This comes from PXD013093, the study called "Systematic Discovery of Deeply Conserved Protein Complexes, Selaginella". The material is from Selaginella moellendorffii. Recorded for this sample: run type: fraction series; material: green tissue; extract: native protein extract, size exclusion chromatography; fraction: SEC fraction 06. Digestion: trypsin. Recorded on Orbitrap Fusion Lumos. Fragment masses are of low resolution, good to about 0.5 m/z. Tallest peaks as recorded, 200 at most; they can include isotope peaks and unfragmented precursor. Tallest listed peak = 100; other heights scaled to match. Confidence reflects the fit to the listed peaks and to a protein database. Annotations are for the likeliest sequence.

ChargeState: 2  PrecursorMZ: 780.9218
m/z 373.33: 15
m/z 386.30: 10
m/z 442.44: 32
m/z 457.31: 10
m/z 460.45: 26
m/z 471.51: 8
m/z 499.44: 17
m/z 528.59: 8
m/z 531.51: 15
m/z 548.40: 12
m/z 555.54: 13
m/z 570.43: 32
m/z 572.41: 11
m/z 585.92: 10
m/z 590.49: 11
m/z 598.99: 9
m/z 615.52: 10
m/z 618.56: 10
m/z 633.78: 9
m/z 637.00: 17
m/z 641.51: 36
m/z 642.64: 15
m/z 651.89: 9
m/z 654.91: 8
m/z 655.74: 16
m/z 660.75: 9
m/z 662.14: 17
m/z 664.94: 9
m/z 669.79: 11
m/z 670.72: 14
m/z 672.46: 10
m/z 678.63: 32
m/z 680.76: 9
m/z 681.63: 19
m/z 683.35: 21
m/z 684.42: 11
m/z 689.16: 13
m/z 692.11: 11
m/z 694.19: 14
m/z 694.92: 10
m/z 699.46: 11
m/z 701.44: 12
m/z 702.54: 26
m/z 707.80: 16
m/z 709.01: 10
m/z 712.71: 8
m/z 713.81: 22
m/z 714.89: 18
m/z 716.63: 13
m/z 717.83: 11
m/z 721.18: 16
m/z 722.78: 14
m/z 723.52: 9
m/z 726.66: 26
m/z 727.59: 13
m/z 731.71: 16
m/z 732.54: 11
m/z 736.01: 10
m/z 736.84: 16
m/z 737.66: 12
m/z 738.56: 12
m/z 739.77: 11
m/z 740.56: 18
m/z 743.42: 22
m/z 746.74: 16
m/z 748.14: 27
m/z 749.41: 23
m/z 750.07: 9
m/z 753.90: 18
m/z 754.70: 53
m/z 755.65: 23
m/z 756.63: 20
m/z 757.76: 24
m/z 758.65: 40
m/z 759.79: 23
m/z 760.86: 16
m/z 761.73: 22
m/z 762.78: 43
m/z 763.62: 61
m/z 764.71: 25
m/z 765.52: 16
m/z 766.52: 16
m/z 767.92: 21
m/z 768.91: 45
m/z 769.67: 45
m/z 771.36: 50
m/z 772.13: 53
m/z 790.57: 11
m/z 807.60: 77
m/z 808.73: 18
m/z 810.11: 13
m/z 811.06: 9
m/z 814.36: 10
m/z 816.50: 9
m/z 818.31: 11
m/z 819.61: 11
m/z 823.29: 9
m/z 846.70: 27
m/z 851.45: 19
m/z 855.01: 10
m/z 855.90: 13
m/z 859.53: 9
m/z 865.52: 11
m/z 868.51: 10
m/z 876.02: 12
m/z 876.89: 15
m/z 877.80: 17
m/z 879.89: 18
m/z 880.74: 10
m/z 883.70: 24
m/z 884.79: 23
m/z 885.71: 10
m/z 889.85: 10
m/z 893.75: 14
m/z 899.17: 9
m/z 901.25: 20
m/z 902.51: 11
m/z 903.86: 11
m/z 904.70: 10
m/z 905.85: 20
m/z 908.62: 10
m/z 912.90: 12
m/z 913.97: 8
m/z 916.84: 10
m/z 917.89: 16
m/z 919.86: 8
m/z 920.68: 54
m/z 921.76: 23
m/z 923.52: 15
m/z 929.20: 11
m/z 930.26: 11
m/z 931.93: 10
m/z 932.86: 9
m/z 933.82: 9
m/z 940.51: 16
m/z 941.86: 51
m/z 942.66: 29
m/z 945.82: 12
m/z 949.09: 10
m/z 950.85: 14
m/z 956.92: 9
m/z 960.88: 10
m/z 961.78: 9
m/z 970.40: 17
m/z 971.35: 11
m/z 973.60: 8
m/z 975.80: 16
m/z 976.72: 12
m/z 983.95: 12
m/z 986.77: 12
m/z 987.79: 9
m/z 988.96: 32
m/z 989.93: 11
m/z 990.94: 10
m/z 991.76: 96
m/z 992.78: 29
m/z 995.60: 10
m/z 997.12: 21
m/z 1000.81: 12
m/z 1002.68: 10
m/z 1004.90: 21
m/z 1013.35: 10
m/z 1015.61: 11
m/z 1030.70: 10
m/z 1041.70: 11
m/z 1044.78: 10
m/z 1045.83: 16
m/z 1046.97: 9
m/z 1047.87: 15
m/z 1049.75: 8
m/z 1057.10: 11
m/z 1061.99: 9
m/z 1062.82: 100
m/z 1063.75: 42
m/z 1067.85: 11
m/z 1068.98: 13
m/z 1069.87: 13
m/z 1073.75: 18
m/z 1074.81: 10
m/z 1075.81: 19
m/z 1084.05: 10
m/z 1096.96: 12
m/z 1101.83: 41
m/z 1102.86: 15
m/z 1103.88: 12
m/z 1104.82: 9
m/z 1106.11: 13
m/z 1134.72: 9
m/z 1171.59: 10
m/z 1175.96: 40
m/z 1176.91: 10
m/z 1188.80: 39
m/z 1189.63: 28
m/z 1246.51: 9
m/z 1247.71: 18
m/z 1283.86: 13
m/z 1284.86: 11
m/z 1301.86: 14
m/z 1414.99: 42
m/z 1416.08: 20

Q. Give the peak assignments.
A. y(4) (460.45); y(5) (531.51); y(6) (678.63); y(7) (807.60); y(8) (920.68); y(9) (991.76); y(10) (1062.82); y(11) (1175.96); b(5) (386.30); b(6) (499.44); b(7) (570.43); b(8) (641.51); b(9) (754.70); b(10) (883.70); b(11) (1030.70); b(12) (1101.83); b(13) (1188.80); b(14) (1301.86); b(15) (1414.99); b(14)-18 (1283.86); a(6) (471.51); precursor-18^2 (772.13); b(8) M+1 (642.64); b(9) M+1 (755.65); y(7) M+1 (808.73); y(8) M+1 (921.76); y(9) M+1 (992.78); y(10) M+1 (1063.75); b(12) M+1 (1102.86); y(11) M+1 (1176.91); b(13) M+1 (1189.63); b(14)-18 M+1 (1284.86); b(15) M+1 (1416.08)

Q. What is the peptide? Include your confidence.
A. GGEAAIAAIEM[Oxidation]ASLLK (confident)

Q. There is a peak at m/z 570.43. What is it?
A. m/z 570.43 is due to b(7), that is, the first 7 residues (GGEAAIA), charge 1+.

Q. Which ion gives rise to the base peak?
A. m/z 1062.82 corresponds to y(10), i.e. the last 10 residues (AAIEMASLLK), charge 1+.